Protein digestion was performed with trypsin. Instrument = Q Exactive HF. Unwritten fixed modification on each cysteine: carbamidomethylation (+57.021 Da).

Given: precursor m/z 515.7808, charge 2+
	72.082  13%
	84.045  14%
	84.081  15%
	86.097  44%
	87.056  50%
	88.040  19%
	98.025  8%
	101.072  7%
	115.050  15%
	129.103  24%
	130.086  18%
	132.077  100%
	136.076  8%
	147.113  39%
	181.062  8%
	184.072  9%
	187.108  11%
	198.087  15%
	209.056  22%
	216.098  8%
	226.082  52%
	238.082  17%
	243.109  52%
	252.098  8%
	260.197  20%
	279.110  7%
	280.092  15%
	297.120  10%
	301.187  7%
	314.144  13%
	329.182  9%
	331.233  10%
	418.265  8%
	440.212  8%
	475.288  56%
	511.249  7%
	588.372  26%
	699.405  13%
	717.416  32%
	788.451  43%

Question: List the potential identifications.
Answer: NQAEIGSALK 99%

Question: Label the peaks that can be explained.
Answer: 84.045 is E-H2O immonium, 84.081 is K-NH3 immonium, 86.097 is L/I immonium, 87.056 is a1, 101.072 is Q immonium, 129.103 is y1-H2O, 130.086 is y1-NH3, 147.113 is y1, 198.087 is internal-GSA-H2O, 216.098 is internal-GSA, 226.082 is b2-NH3, 243.109 is b2, 260.197 is y2, 297.120 is b3-NH3, 314.144 is b3, 329.182 is internal-IGSA, 331.233 is y3, 418.265 is y4, 475.288 is y5, 588.372 is y6, 699.405 is y7-H2O, 717.416 is y7, 788.451 is y8